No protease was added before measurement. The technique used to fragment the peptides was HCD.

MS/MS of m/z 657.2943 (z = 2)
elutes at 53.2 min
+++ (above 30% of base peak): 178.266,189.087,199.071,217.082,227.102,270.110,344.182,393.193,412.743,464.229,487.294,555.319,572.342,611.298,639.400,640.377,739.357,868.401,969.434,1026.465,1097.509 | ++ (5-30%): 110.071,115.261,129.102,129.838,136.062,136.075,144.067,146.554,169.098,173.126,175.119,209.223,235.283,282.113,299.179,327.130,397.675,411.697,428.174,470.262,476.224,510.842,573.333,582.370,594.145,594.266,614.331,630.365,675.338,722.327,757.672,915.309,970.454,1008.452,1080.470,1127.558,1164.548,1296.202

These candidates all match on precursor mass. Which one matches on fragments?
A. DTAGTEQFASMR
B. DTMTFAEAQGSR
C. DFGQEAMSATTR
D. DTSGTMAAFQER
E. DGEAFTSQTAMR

Option A, DTAGTEQFASMR. Matched fragment ions of the b and y series: 10 for A, 3 for B, 1 for C, 3 for D and 1 for E.

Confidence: 99%
Labelled peaks: 175.119 is y1 | 393.193 is y3 | 464.229 is y4 | 611.298 is y5 | 739.357 is y6 | 868.401 is y7 | 969.434 is y8 | 1026.465 is y9 | 1097.509 is y10 | 217.082 is b2 | 594.266 is y5-NH3 | 722.327 is y6-NH3 | 476.224 is y8-H2O++ | 1008.452 is y9-H2O | 1080.470 is y10-NH3 | 199.071 is b2-H2O | 270.110 is b3-H2O | 327.130 is b4-H2O | 428.174 is b5-H2O | 189.087 is a2